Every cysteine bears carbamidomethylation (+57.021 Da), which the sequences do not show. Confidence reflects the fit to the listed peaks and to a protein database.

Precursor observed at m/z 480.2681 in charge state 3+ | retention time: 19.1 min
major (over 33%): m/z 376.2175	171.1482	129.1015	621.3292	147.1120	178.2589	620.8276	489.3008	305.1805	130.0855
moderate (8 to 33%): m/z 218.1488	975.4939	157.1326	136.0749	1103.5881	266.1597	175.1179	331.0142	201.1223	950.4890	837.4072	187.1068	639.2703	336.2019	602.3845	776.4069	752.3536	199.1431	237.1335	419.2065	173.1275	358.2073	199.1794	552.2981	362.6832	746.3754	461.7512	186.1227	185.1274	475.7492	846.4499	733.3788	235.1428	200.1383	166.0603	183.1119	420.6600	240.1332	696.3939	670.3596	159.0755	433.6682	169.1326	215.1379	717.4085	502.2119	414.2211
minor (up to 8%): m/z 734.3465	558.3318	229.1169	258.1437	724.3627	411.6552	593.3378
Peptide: VVHKEEDLIASAK - 0.99
Formula: C63H107N17O21 | Precursor error: -0.2 ppm | Bond coverage: 12 of 12 | Observed mass: 1437.782 Da | Stretches of unproven order: none
Peak assignments: y1-H2O 129.1015, y1-NH3 130.0855, y1 147.1120, internal-IA-CO 157.1326, internal-AS 159.0755, a2 171.1482, internal-IA 185.1274, b2 199.1431, y2-H2O 200.1383, y2-NH3 201.1223, y2 218.1488, internal-DL 229.1169, internal-VH 237.1335, internal-KE-H2O 240.1332, internal-KE 258.1437, internal-HK 266.1597, y3 305.1805, b3 336.2019, y4-H2O 358.2073, y4 376.2175, y11(3+) 414.2211, b7(2+) 419.2065, b8(2+) 475.7492, y5 489.3008, internal-KEED 502.2119, y10(2+) 552.2981, b5 593.3378, y6 602.3845, y11(2+) 620.8276, y11(2+) 13C 621.3292, y12(2+) 670.3596, y7 717.4085, b7 837.4072, y8 846.4499, b8 950.4890, y9 975.4939, y10 1103.5881

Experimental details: Enzyme used for proteolysis: trypsin. Mass spectrometer: Orbitrap Fusion Lumos. Fragmentation method: HCD.